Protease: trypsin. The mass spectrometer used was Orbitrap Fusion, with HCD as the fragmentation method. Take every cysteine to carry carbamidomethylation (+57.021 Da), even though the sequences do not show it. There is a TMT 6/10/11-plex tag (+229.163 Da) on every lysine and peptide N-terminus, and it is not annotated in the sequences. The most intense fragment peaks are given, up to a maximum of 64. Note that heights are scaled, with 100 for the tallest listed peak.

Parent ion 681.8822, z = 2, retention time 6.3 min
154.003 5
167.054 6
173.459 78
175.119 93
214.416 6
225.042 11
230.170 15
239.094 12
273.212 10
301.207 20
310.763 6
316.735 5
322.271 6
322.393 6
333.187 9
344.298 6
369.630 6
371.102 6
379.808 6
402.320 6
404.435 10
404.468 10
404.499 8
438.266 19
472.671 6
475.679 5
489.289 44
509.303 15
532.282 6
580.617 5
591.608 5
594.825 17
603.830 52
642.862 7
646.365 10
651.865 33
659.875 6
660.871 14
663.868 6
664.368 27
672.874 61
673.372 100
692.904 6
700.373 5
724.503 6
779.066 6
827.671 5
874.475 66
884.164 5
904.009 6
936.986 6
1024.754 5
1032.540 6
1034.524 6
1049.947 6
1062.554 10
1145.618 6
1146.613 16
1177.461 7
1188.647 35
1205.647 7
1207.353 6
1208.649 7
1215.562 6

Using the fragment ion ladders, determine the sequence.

Neutral precursor mass: 1361.750 Da, from m/z 681.8822 at charge 2+.

The y series goes from the C-terminus, and its starting value is water plus a proton (19.018):
y1 175.119: +156.101 = R
y? 489.289: +314.170 = a gap, left open
y? 1062.554: +573.265 = a gap, left open
Whole peptide (MH+) minus the last y ion: 300.20 = A with the terminal +229.16

The b series is read from the N-terminus and starts from a proton (1.007):
b1 301.207: +300.200 = A with the terminal +229.16
b2 438.266: +137.059 = H
b3 509.303: +71.037 = A
b4 646.365: +137.062 = H
b6 874.475: +228.110 = a gap, perhaps D + L/I, or E + V, or M + P
b8 1032.540: +158.065 = a gap, perhaps A + S, or G + T
b9 1188.647: +156.107 = R
Spacing between the final b ion and MH+ minus water: 156.10 = R

What the steps support is AHAH[228.110][158.065]RR; they leave the rest open.

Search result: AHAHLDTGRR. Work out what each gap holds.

The gap of 228.110 is LD, calculated 228.111.
The gap of 158.065 is TG, calculated 158.069.
Total: 1361.748 Da calculated, 1361.750 Da from the precursor.

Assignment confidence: firm
Matched peaks: 175.119 (y1); 230.170 (tag ion); 273.212 (a1); 301.207 (b1); 438.266 (b2); 489.289 (y4); 509.303 (b3); 594.825 (b9++); 646.365 (b4); 672.874 (p-H2O++); 673.372 (p-NH3++); 700.373 (y6-NH3); 874.475 (b6); 1032.540 (b8); 1062.554 (y9); 1188.647 (b9)